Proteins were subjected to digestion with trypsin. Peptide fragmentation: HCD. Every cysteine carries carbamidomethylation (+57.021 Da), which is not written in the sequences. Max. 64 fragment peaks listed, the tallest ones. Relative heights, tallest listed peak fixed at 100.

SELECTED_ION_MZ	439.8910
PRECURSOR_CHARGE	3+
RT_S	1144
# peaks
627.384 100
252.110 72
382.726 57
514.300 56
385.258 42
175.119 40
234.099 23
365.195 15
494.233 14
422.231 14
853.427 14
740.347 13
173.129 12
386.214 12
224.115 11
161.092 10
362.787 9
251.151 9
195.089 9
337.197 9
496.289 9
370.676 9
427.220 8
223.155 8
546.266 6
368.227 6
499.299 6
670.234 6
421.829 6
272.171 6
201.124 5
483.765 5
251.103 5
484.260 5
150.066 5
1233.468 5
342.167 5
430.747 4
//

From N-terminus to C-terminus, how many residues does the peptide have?
11 residues in total.

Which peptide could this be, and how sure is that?
1. TSYLLGHDQQR | 99%

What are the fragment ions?
161.092 a2
175.119 y1
342.167 y5^2
370.676 y6^2
427.220 y7^2
483.765 y8^2
546.266 y4
740.347 y6
853.427 y7

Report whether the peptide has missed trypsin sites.
No missed cleavages.

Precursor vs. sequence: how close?
The expected m/z is 439.8897, making the error +2.9 ppm.